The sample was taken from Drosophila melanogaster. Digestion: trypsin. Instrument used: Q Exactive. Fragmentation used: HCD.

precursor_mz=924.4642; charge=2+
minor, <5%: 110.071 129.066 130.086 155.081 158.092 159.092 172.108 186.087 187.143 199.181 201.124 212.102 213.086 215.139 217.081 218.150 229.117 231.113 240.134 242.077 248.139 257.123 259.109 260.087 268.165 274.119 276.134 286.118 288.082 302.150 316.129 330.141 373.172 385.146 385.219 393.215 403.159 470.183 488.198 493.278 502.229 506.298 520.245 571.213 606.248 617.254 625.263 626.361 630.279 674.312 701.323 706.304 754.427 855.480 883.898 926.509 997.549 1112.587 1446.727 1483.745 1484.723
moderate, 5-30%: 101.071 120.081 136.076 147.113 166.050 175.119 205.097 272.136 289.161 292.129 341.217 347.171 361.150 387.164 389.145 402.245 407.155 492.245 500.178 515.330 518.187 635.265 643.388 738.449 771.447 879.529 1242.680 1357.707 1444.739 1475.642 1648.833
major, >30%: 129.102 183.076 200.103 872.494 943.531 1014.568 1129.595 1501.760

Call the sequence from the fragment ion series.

Precursor neutral mass is 1846.914 Da (m/z 924.4642, charge state 2+).

y-ion ladder, read starting at the C-terminus, from H2O plus a proton (19.018):
y1 175.119: +156.101 = R
y2 289.161: +114.042 = N
y3 402.245: +113.084 = L/I
y4 515.330: +113.085 = L/I
y5 643.388: +128.058 = Q
y6 771.447: +128.059 = Q
y7 872.494: +101.047 = T
y8 943.531: +71.037 = A
y9 1014.568: +71.037 = A
y10 1129.595: +115.027 = D
y11 1242.680: +113.085 = L/I
y12 1357.707: +115.027 = D
y13 1444.739: +87.032 = S
y14 1501.760: +57.021 = G
y15 1648.833: +147.073 = F
Gap from the last y ion to MH+: 199.09 = tentatively A + Q, order unknown

b ladder from the N-terminus, baseline proton = 1.007:
b2 200.103: +199.096 = tentatively A + Q, order unknown
b3 347.171: +147.068 = F
b? 606.248: +259.077 = a gap that this step does not resolve

Putting the steps together: [199.096 Da]FGSDLDAATQQLLNR. This is not a full sequence. Mass does not tell L from I, so L stands for either.

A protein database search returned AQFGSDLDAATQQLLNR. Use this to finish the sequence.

199.096: AQ, 199.096 by calculation
Calculated mass 1846.917 Da; observed 1846.914 Da.

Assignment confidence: 99%
Identified fragments: y1 (175.119), y2 (289.161), y3 (402.245), y4 (515.330), y5 (643.388), y6 (771.447), y7 (872.494), y8 (943.531), y9 (1014.568), y10 (1129.595), y11 (1242.680), y12 (1357.707), y13 (1444.739), y14 (1501.760), y15 (1648.833), b2 (200.103), b3 (347.171), b6 (606.248), y1-NH3 (158.092), y2-NH3 (272.136), y3-NH3 (385.219), y5-NH3 (626.361), y6-NH3 (754.427), y8-NH3 (926.509), y9-NH3 (997.549), y14-H2O (1483.745), y14-NH3 (1484.723), b2-NH3 (183.076), b3-NH3 (330.141), b4-NH3 (387.164), b7-H2O (701.323), a2 (172.108), DL-CO internal (201.124), FG internal (205.097), DL internal (229.117), GSD-H2O internal (242.077), QF-CO internal (248.139), QQ internal (257.123), GSD internal (260.087), FGS-H2O internal (274.119), QF internal (276.134), FGS internal (292.129), LLN internal (341.217), GSDL internal (373.172), FGSD internal (407.155), imm. Q (101.071), imm. F (120.081)